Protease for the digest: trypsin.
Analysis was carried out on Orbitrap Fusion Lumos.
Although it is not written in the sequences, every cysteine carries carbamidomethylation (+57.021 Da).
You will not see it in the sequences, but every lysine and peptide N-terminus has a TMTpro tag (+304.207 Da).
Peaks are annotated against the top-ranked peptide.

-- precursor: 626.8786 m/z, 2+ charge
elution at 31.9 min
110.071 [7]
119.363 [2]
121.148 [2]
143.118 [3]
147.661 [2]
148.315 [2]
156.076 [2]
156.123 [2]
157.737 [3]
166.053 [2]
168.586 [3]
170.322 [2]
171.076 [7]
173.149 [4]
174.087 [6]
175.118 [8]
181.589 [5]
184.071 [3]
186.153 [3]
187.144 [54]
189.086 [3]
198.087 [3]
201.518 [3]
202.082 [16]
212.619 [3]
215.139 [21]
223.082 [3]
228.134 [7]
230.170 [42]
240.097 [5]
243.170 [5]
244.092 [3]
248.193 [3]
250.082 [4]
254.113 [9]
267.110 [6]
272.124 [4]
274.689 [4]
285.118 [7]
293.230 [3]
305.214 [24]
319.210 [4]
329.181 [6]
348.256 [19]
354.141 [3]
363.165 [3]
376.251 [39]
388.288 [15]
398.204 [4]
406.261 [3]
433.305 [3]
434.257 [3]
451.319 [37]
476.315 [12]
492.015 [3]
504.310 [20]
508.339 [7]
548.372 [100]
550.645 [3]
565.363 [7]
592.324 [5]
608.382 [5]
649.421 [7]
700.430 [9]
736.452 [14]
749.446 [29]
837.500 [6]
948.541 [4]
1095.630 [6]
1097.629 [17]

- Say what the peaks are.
  y1 +K: 451.319
y2 +G: 508.339
y3 +G: 565.363
y5 +PS: 749.446
b1 +A: 376.251
b2 +Q: 504.310
a1: 348.256
a2: 476.315
int. SGG-H2O: 184.071
int. SGG: 202.082
tag ion: 305.214

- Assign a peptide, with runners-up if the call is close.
  1. AQPSGGK | 90%